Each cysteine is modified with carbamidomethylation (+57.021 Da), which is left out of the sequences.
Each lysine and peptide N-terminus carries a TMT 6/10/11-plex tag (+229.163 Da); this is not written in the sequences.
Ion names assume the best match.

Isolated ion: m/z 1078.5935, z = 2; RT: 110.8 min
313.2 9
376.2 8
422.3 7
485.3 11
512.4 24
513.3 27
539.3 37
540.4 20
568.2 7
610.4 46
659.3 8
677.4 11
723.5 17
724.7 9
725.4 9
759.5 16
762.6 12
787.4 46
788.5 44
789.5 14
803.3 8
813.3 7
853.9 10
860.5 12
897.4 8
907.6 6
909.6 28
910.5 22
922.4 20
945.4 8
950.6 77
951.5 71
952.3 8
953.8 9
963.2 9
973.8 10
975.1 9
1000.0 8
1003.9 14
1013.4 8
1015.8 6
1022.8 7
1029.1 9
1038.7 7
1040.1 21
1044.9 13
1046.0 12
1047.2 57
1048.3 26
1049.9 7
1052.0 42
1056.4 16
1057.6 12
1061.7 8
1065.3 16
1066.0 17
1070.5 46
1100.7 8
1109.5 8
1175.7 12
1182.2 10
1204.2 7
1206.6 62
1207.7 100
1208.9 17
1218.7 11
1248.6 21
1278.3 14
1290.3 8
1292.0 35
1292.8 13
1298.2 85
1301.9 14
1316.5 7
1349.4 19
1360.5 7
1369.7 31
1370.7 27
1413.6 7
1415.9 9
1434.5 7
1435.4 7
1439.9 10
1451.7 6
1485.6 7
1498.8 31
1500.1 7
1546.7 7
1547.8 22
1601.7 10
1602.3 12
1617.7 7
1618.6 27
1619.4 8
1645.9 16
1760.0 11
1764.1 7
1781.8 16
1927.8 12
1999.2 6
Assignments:
* 376.2 = y1+
* 539.3 = y2+
* 610.4 = y3+
* 723.5 = y4+
* 909.6 = y6+
* 1038.7 = y7+
* 1109.5 = y8+
* 1206.6 = y9+
* 1369.7 = y10+
* 512.4 = b3+
* 659.3 = b4+
* 787.4 = b5+
* 950.6 = b6+
* 1047.2 = b7+
* 1546.7 = b12+
* 1617.7 = b13+
* 1100.7 = b8-H2O+
* 1316.5 = b10-H2O+
* 759.5 = a5+
* 922.4 = a6+
* 1070.5 = parent-NH3++
* 1048.3 = b7+ isotope
* 1370.7 = y10+ isotope
Match: PANFQYPAESVLAYK
Conf.: near certain
Mods: only the fixed ones | Elemental formula: C96[13C]8H156N20[15N]2O27 | Theoretical neutral mass: 2155.1719 Da | Cleavages seen: 11 of 14 | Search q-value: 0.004 | Protein's organism: Homo sapiens | Termini: one end was not made by the enzyme | Residues whose order the peaks leave open: P1-N3, S10-V11

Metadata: The sample comes from Homo sapiens. The sample: fraction: 17. The protease used was trypsin. The spectra come from Orbitrap Fusion Lumos, and fragmentation was by CID. Fragments were measured at unit resolution, so match them within 0.5 m/z.